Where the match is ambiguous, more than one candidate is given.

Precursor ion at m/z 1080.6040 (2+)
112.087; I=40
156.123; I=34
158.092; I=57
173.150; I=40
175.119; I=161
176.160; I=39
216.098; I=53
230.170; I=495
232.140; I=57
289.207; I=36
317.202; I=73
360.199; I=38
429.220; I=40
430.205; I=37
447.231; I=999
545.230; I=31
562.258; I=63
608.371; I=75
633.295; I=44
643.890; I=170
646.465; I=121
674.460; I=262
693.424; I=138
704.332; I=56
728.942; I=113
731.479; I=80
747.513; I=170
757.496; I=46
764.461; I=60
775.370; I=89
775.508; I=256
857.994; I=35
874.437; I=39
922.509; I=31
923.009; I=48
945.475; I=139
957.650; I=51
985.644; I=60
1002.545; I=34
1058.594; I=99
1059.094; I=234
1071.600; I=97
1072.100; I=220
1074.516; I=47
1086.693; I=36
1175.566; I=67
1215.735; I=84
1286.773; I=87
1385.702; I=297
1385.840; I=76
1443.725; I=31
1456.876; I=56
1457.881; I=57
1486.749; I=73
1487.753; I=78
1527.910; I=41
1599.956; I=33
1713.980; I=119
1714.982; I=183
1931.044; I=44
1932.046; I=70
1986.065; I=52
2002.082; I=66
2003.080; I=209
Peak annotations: 175.119 -> y1 +R, 232.140 -> y2 +G, 360.199 -> y3 +Q, 447.231 -> y4 +S, 562.258 -> y5 +D, 633.295 -> y6 +A, 704.332 -> y7 +A, 775.370 -> y8 +A, 874.437 -> y9 +V, 945.475 -> y10 +A, 1074.516 -> y11 +E, 1175.566 -> y12 +T, 1385.702 -> y14 +PL, 1486.749 -> y15 +T, 922.509 -> y16^2 +K(tmt), 317.202 -> b1 +(tmt)-S, 674.460 -> b2 +K(tmt), 775.508 -> b3 +T, 985.644 -> b5 +PL, 1086.693 -> b6 +T, 1215.735 -> b7 +E, 1286.773 -> b8 +A, 643.890 -> b8^2, 1385.840 -> b9 +V, 693.424 -> b9^2, 1456.876 -> b10 +A, 728.942 -> b10^2, 1527.910 -> b11 +A, 764.461 -> b11^2, 1713.980 -> b13 +AD, 158.092 -> y1-NH3, 429.220 -> y4-H2O, 430.205 -> y4-NH3, 545.230 -> y5-NH3, 757.496 -> b3-H2O, 289.207 -> a1, 646.465 -> a2, 747.513 -> a3, 957.650 -> a5, 1071.600 -> precursor-H2O^2, 1072.100 -> precursor-NH3^2, 216.098 -> int(SQ), 112.087 -> imm R-NH3, 230.170 -> whole tag, 923.009 -> y16^2+i, 1457.881 -> b10+i, 1487.753 -> y15+i, 1714.982 -> b13+i
Proposed peptide: (tmt)-SK(tmt)TPLTEAVAAADSQGR
Conf.: high
PTMs: a TMT 6/10/11-plex tag on the N-terminus and a TMT 6/10/11-plex tag on K2
Chemical formula: C86[13C]8H160N24[15N]2O31
Calculated mass: 2159.1952 Da
Error: -0.8 ppm
Bonds covered: 15 of 16
Precursor neutral mass: 2159.193 Da
Order not fixed by the main ion series: P4-L5

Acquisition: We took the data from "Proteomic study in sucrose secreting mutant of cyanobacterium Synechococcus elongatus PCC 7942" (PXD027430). The sample was obtained from Synechococcus elongatus PCC 7942 = FACHB-805. The sample: strain: PCC 7942. Digestion protease: trypsin. The peptides were measured on Q Exactive HF.